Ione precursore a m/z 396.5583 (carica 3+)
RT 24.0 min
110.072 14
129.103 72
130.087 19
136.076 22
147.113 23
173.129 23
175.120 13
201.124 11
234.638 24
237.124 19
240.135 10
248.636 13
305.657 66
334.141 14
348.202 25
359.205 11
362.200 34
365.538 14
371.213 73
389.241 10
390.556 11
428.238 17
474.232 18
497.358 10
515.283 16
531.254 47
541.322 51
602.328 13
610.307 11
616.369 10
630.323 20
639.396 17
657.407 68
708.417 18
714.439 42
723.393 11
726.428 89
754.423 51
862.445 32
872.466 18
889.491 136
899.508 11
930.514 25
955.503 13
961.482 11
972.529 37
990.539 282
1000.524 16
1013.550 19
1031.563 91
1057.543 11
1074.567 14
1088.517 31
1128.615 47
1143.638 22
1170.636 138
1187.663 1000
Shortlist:
1. RTSEGVLRNR: probable, 90%
Modifications: none | Molecular formula: C47H86N20O16 | Precursor mass error: +0.0 ppm | Intensity explained: 46% | Bond coverage: 7 of 9 | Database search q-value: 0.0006 | Protein match: Protein PHTF2 (PHTF2, Q8N3S3) | Residues: 352-361 | Taxon: Homo sapiens | Precursor neutral mass: 1186.653 Da | Residues whose order the peaks leave open: S3-E4, L7-R8
Interpreted peaks: 175.120 y1; 390.556 precursor-H2O+++; 428.238 y3-NH3; 474.232 b4; 531.254 b5; 541.322 y4-NH3; 602.328 a6; 630.323 b6; 714.439 y6; 899.508 b8; 930.514 y8; 1013.550 b9; 1031.563 y9; 1187.663 precursor

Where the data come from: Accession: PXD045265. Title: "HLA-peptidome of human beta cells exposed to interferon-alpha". The sample was obtained from Homo sapiens. HLA-I immunoprecipitation with W6/32 antibody, peptides eluted in 10% acetic acid, fractionated by RP-HPLC (odd/even pools), analysed on Ultimate 3000 RSLCnano with Fusion Lumos, C18 column, DDA, label-free. Sample conditions: strain: ECN90 beta-cell line; material: pancreatic beta cells; treatment: interferon-alpha; fraction: odd HPLC fractions pool. Protease: none.